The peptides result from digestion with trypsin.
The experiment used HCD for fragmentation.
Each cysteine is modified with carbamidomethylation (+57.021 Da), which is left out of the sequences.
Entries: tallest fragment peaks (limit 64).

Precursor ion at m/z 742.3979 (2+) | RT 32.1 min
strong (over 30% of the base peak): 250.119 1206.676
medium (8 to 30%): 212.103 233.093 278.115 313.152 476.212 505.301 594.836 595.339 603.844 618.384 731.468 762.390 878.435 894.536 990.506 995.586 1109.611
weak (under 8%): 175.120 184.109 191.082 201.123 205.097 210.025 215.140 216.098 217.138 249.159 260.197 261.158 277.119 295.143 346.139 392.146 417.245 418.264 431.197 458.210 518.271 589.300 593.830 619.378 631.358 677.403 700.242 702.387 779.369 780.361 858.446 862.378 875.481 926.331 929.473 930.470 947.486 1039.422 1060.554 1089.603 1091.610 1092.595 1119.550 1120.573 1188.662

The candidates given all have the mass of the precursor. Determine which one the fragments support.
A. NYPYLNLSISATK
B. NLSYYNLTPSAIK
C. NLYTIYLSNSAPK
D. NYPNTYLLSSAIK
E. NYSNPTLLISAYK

D, i.e. NYPNTYLLSSAIK. Matched ions (b and y): 6 for A, 2 for B, 0 for C, 11 for D and 3 for E.

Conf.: 99%
Fragment annotation:
184.11  internal-PN-CO
201.12  internal-LS
212.10  internal-PN
216.10  internal-NT
250.12  a(2)+
260.20  y(2)+
278.12  b(2)+
295.14  internal-PNT-H2O
313.15  internal-PNT
418.26  y(4)+
476.21  internal-YPNT
505.30  y(5)+
589.30  internal-PNTYL
594.84  y(11)-H2O++
595.34  y(11)-H2O++ isotope
603.84  y(11)++
618.38  y(6)+
702.39  internal-PNTYLL
731.47  y(7)+
894.54  y(8)+
995.59  y(9)+
1091.61  y(10)-H2O+
1092.60  y(10)-NH3+
1109.61  y(10)+
1188.66  y(11)-H2O+
1206.68  y(11)+